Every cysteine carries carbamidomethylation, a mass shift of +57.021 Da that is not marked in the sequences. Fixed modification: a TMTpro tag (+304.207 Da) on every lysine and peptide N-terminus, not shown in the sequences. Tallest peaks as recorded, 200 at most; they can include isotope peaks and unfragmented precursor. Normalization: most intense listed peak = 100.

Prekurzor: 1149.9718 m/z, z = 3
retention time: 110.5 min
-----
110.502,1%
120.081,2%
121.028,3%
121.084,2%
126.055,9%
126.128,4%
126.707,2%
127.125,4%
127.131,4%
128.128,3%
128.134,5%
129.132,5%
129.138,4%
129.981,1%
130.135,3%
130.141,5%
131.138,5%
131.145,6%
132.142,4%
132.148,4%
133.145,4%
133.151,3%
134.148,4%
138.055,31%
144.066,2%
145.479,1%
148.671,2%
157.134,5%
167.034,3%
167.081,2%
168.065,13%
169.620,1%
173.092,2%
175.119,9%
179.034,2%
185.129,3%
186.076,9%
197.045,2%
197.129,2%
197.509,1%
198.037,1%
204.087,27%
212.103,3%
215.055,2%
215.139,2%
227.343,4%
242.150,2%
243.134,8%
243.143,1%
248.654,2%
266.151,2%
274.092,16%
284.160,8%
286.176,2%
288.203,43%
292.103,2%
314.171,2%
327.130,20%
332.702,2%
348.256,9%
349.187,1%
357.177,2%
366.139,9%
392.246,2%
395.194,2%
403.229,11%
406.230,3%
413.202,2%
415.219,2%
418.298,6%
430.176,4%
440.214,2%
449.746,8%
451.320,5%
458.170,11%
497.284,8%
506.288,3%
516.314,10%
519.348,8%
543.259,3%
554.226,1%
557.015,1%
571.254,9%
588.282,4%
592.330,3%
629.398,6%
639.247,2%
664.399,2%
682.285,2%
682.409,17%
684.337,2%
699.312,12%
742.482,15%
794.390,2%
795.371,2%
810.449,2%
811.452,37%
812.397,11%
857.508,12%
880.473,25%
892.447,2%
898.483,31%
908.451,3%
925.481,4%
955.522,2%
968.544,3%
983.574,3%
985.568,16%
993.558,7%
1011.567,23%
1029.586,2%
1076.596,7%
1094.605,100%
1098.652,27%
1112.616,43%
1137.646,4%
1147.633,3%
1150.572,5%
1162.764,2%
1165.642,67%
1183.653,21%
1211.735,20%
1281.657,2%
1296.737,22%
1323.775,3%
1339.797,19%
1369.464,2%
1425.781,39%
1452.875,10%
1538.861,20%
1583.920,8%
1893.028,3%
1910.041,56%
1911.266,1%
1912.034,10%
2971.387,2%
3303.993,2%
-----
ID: LTYESLTALEIPNDMLQIIQDLILDLR
Conf.: 0.99
Could also be: none in contention
Measured neutral mass: 3446.894 Da
Explained peaks:
* 175.119 = y1
* 288.203 = y2
* 403.229 = y3
* 516.314 = y4
* 629.398 = y5
* 742.482 = y6
* 857.508 = y7
* 985.568 = y8
* 1098.652 = y9
* 1211.735 = y10
* 1339.797 = y11
* 1452.875 = y12
* 1583.920 = y13
* 1910.041 = y16
* 955.522 = y16^2+
* 1076.596 = y18^2+
* 418.298 = b1
* 519.348 = b2
* 682.409 = b3
* 811.452 = b4
* 898.483 = b5
* 1011.567 = b6
* 1112.616 = b7
* 1183.653 = b8
* 1296.737 = b9
* 1425.781 = b10
* 1538.861 = b11
* 968.544 = y8-NH3
* 1893.028 = y16-NH3
* 664.399 = b3-H2O
* 880.473 = b5-H2O
* 993.558 = b6-H2O
* 1094.605 = b7-H2O
* 1165.642 = b8-H2O
* 983.574 = a6
* 157.134 = internal AL-CO
* 173.092 = internal TA
* 185.129 = internal AL
* 197.129 = internal LT-H2O
* 212.103 = internal PN
* 215.139 = internal LT
* 242.150 = internal LQ
* 243.134 = internal LE
* 286.176 = internal LTA
* 314.171 = internal ALE
* 327.130 = internal PND
* 357.177 = internal IQD
* 415.219 = internal TALE
* 440.214 = internal IPND
* 458.170 = internal PNDM
* 571.254 = internal PNDML
* 699.312 = internal PNDMLQ
* 126.128 = tag reporter
* 127.125 = tag reporter
* 127.131 = tag reporter
* 128.128 = tag reporter
* 128.134 = tag reporter
* 129.132 = tag reporter
* 129.138 = tag reporter
* 130.135 = tag reporter
* 130.141 = tag reporter
* 131.138 = tag reporter
* 131.145 = tag reporter
* 132.142 = tag reporter
* 132.148 = tag reporter
* 133.145 = tag reporter
* 133.151 = tag reporter
* 134.148 = tag reporter

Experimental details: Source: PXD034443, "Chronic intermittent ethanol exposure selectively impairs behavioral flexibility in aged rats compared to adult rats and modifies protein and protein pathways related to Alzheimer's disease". The analysed material came from Rattus norvegicus. Sample conditions: material: hippocampus; time: young adult (8 weeks old at start); tmt mix: ethanol gavage and water gavage rats; fraction: 17. Enzyme: trypsin. The mass spectrometer was Q Exactive HF.